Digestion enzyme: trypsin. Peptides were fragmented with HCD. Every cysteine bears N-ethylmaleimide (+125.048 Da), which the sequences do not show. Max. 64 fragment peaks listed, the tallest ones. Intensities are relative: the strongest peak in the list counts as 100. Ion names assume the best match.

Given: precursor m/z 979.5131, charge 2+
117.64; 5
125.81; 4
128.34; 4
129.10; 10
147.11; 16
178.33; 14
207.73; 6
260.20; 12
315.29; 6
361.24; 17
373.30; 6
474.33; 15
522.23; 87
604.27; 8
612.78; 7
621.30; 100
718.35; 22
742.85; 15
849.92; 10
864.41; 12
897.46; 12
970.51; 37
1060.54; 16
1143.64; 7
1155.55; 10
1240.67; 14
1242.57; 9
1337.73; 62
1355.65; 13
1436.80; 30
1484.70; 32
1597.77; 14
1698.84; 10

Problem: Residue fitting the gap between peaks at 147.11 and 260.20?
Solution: With a residue mass of 113.08, leucine or isoleucine (L/I) matches the gap of 113.09.

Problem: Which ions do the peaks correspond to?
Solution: {"y1 +K": 147.11, "y2 +L": 260.20, "y3 +T": 361.24, "y4 +L": 474.33, "y11": 1143.64, "y12 +P": 1240.67, "y13 +P": 1337.73, "y14 +V": 1436.80, "b4": 522.23, "b5 +V": 621.30, "b6 +P": 718.35, "b11": 1155.55, "b12 +S": 1242.57, "b13 +L": 1355.65, "b14 +E": 1484.70, "b14++": 742.85, "b15 +L": 1597.77, "b16 +T": 1698.84, "b16++": 849.92, "y1-H2O": 129.10, "b5-NH3": 604.27, "b12-H2O++": 612.78, "b17-H2O++": 897.46, "precursor-H2O++": 970.51}

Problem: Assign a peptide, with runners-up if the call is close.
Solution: RSYDVPPPGGESLELTLK
Confidence in the match: high
Next best: n/a

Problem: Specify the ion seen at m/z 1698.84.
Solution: The peak at m/z 1698.84 is b16: the first 16 residues (RSYDVPPPGGESLELT), charge 1+.